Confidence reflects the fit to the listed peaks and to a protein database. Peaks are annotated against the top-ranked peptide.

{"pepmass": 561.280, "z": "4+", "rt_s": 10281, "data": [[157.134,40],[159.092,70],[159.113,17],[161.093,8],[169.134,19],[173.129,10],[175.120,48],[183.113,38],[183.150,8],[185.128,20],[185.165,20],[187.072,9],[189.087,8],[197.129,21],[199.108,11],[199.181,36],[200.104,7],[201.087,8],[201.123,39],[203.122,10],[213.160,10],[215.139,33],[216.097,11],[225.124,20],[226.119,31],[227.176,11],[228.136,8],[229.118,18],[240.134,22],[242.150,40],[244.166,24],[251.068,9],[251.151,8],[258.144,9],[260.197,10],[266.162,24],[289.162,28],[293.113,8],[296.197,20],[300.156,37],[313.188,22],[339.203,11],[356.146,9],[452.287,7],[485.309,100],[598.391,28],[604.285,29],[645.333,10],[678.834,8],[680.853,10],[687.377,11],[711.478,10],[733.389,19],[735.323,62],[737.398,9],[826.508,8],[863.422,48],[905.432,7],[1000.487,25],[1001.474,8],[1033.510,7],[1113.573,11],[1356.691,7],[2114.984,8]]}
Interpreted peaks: {"159.092": "immonium W", "175.120": "y1", "225.124": "b2-17", "242.150": "b2", "289.162": "y2", "300.156": "int(ALD)", "313.188": "b3", "604.285": "y4", "678.834": "y10^2+", "735.323": "y5", "863.422": "y6", "1000.487": "y7", "1113.573": "y8"}
Likeliest peptide: LQALDTGWNELHKMWENR picked at isotope +1 - 90%
Elemental formula: C99H149N29O29S; Monoisotopic mass: 2240.0797 Da; Bonds covered: 10 of 17; Protein: Spectrin beta chain, non-erythrocytic 1 (SPTBN1, Q01082); Protein positions: 1144-1161; Order taken from the database: L1-Q2, L4-W8, N9-E10, W15-E16

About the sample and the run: The sample under study is from Homo sapiens. Sample details: material: colon mucosa biopsy (sigmoid); clinical group: ulcerative colitis (non-inflamed tissue); method: nanoLC C18, Q Exactive Plus, positive DDA, label-free. Proteolytic enzyme: trypsin. Fragmentation was done with HCD.